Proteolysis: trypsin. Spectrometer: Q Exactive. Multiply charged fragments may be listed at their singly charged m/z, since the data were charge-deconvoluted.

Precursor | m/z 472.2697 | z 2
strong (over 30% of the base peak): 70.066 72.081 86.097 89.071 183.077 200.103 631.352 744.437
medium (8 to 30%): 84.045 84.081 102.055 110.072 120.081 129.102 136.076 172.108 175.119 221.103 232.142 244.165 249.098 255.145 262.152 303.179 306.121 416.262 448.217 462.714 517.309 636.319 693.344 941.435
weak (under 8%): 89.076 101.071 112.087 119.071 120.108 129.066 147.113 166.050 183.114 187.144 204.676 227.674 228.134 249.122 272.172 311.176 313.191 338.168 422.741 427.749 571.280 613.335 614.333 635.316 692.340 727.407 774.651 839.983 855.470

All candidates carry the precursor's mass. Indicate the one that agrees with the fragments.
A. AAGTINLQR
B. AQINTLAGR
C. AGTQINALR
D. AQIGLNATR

B, i.e. AQINTLAGR.

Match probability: 99%
Annotation: {"200.10": "b2", "744.44": "y7", "631.35": "y6", "86.10": "imm. L/I", "183.08": "b2-NH3", "175.12": "y1", "517.31": "y5", "416.26": "y4", "303.18": "y3", "84.05": "imm. Q-NH3", "232.14": "y2", "172.11": "a2", "614.33": "y6-NH3", "727.41": "y7-NH3", "101.07": "imm. Q", "313.19": "b3", "129.07": "int. AG", "855.47": "y8-NH3", "427.75": "y8-H2O^2+", "228.13": "int. IN", "112.09": "imm. R-NH3"}